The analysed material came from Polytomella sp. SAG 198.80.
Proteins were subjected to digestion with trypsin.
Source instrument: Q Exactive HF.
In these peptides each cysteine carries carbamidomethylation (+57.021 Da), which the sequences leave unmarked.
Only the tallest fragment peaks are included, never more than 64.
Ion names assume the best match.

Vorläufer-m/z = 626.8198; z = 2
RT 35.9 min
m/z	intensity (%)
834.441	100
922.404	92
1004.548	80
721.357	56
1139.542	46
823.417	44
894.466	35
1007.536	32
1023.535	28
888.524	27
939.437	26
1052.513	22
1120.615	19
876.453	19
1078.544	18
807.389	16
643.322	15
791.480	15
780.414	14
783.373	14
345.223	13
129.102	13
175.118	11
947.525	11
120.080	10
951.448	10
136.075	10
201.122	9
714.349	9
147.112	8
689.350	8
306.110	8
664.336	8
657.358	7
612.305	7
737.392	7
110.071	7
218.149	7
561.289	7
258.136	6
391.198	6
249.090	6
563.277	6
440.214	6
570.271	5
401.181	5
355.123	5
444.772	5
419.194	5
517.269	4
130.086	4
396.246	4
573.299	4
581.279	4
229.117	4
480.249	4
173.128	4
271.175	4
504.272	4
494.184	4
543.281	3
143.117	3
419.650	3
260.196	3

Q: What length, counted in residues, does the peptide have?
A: It contains 12 residues.

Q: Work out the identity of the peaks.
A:
175.118 → y(1)+ +R
345.223 → y(3)+ +IG
517.269 → y(5)+ +GD
664.336 → y(6)+ +F
721.357 → y(7)+ +G
834.441 → y(8)+ +I
947.525 → y(9)+ +I
1004.548 → y(10)+ +G
249.090 → b(2)+ +TM[Oxidation]
306.110 → b(3)+ +G
419.194 → b(4)+ +I
401.181 → b(4)-H2O+
391.198 → a(4)+
120.080 → immonium F

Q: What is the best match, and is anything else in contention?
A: TM[Oxidation]GIIGFGDIGR (confidence 0.99)

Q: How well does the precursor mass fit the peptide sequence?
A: Calculated m/z 626.8214 implies an error of -2.5 ppm.

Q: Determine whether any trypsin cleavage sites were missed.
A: None.

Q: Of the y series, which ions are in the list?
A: y1, y3, y5, y6, y7, y8, y9 and y10.